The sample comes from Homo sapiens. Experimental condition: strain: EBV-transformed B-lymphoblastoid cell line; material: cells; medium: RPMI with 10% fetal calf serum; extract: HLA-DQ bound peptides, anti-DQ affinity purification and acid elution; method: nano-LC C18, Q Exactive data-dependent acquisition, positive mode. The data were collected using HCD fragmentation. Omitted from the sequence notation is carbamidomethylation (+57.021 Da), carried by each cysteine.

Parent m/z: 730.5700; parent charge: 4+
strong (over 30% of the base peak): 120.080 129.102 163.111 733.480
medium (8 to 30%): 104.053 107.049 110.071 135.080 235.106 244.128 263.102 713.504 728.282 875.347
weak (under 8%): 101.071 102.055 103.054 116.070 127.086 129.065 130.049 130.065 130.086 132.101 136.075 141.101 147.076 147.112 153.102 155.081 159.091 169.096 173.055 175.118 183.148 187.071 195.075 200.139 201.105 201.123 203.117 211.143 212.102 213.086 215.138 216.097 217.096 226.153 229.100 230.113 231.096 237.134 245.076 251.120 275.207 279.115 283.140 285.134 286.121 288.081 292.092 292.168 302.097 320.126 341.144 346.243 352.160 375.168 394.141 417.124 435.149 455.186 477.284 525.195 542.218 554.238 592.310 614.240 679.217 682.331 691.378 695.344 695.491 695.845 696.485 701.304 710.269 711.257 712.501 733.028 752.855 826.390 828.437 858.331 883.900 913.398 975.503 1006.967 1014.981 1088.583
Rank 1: NPDQSGEFMFDFDGDEIFHVDMAKK
Reliability: 99%
PTMs: none
Bond coverage: 18 of 24
Species: Homo sapiens
Observed mass: 2918.251 Da
Ions assigned: 101.071 [Imm-Q], 102.055 [Imm-E], 104.053 [Imm-M], 110.071 [Imm-H], 120.080 [Imm-F], 129.102 [y1-H2O], 130.086 [y1-NH3], 147.112 [y1], 195.075 [b2-NH3], 212.102 [b2], 275.207 [y2], 288.081 [int. DGD], 302.097 [int. GDE], 341.144 [int. PDQ], 346.243 [y3], 352.160 [int. HVD], 394.141 [int. MFD], 417.124 [int. DGDE], 435.149 [int. DFDG], 455.186 [b4], 477.284 [y4], 525.195 [b5-NH3], 542.218 [b5], 592.310 [y5], 614.240 [int. PDQSGE], 691.378 [y6], 695.344 [y12 2+], 695.845 [y12 2+ isotope], 710.269 [b7-H2O], 711.257 [b7-NH3], 728.282 [b7], 752.855 [y13 2+], 826.390 [y14 2+], 828.437 [y7], 875.347 [b8], 883.900 [y15 2+], 975.503 [y8], 1088.583 [y9]